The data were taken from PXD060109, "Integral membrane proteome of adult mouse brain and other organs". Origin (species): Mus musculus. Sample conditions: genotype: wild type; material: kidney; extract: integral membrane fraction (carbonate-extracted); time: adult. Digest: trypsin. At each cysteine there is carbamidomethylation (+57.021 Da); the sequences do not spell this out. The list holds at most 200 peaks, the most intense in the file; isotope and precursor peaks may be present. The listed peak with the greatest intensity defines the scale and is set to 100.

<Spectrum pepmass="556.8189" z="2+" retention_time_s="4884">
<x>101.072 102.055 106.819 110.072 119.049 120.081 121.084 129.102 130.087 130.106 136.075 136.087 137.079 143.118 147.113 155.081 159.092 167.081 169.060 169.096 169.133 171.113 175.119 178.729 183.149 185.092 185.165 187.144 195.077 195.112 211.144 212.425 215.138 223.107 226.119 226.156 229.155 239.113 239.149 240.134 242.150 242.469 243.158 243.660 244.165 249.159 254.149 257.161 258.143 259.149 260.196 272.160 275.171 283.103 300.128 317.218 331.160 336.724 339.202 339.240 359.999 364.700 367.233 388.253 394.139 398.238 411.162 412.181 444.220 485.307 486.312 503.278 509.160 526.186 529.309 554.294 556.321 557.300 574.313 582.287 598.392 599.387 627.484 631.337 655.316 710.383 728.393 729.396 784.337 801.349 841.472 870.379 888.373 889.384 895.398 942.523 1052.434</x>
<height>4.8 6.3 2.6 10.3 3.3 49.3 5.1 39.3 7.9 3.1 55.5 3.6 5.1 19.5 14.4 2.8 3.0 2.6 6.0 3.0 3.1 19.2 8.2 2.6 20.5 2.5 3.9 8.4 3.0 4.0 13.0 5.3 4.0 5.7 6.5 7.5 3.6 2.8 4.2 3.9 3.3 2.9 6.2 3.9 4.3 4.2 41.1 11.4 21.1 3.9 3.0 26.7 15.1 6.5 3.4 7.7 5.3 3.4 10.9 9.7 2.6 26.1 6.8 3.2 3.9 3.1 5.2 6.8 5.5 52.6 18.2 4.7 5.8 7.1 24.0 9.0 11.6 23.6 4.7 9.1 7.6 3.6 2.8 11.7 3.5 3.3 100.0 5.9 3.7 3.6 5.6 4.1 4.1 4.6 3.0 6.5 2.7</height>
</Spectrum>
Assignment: GLTLPGAGEGIK, probability 0.99
Modifications: none | Precursor error: -0.4 ppm | Share of listed intensity explained: 40% | Protein: Sodium- and chloride-dependent taurine transporter (Slc6a6, O35316) | Species: Mus musculus | Order not shown by the fragments: G1-L2, G8-E9
Peaks accounted for:
728.393  y8+
254.149  b3-H2O+
129.102  y1-H2O+
272.160  b3+
364.700  y8++
143.118  a2+
171.113  b2+
147.113  y1+
631.337  y7+
339.202  LPGA internal
130.087  y1-NH3+
317.218  y3+
412.181  PGAGE internal
367.233  b4-H2O+
226.119  PGA internal
942.523  y10+
102.055  immonium E
729.396  y8+ 13C
841.472  y9+
574.313  y6+
503.278  y5+
244.165  a3+
710.383  y8-H2O+
130.106  y1-H2O+ 13C
260.196  y2+